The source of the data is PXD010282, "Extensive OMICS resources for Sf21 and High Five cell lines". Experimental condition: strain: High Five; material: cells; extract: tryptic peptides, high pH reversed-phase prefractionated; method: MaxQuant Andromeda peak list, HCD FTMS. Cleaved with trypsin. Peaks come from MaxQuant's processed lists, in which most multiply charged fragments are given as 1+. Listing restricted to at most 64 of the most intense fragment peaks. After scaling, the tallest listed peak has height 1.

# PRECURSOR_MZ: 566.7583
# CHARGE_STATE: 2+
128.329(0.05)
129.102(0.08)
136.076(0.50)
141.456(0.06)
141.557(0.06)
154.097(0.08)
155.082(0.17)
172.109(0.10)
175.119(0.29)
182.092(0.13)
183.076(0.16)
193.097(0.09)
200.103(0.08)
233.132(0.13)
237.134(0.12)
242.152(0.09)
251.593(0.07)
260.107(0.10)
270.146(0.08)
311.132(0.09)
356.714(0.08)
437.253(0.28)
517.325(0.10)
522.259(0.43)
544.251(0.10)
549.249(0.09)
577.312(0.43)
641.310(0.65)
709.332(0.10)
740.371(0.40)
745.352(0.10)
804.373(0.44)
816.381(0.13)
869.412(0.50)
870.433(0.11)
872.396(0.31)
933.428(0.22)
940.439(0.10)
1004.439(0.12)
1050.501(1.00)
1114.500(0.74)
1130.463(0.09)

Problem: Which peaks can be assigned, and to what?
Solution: 641.31 [y5]; 136.08 [immonium Y]; 869.41 [y7-CH4SO]; 804.37 [y6]; 577.31 [y5-CH4SO]; 740.37 [y6-CH4SO]; 175.12 [y1]; 437.25 [y3]; 933.43 [y7]; 183.08 [b2-NH3]; 182.09 [b2-H2O]; 1004.44 [y8]; 172.11 [a2]; 311.13 [b3-H2O]; 200.10 [b2]

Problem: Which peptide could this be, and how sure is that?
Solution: QAEYGM[Oxidation]YVR
Reliability: 0.99

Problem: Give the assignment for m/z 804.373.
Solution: m/z 804.373 represents y6, namely the last 6 residues (YGMYVR), charge 1+.

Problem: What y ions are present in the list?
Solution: y1, y3, y5, y6, y7 and y8.

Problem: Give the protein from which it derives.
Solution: Beta-galactosidase (LOC118266728, A0A9R0EIG9, Spodoptera frugiperda), residues 2821 to 2829 (other genes whose proteins hold it: 1).

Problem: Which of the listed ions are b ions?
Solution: b2.